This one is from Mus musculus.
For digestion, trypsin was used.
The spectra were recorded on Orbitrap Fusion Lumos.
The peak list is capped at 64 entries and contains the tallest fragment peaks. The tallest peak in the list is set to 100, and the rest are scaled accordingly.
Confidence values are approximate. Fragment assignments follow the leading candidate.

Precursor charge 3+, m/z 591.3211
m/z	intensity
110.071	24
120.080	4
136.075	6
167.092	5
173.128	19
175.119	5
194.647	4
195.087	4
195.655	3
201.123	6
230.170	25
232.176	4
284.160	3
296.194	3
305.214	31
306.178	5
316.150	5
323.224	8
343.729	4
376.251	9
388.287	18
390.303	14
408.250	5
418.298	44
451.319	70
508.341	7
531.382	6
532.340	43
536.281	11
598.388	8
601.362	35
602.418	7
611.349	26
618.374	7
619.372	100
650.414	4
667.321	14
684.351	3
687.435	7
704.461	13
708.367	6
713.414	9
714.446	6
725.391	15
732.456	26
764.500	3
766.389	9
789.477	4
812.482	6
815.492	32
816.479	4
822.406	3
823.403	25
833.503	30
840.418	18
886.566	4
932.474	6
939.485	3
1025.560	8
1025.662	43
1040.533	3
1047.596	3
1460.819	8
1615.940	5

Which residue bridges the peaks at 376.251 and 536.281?
Delta = 160.030; match: cysteine (C) with carbamidomethylation (residue mass 160.031).

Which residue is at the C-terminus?
Lysine, written K.

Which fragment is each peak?
110.071	immonium H
120.080	immonium F
305.214	tag ion
376.251	b1
451.319	y1
536.281	b2
598.388	y2
667.321	b3
713.414	y3
766.389	b4
812.482	y4

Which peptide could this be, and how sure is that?
[TMTpro]-AC[Carbamidomethyl]MVGHVDFK[TMTpro] - 0.99
Probable second peptide in the scan: [TMTpro]-INSITVDNC[Carbamidomethyl]K[TMTpro] (3+), giving b2 532.340, y2 611.349, b3 619.372, y3 725.391, b4 732.456, b5 833.503, y4 840.418, y5 939.485, y6 1040.533, b7 1047.596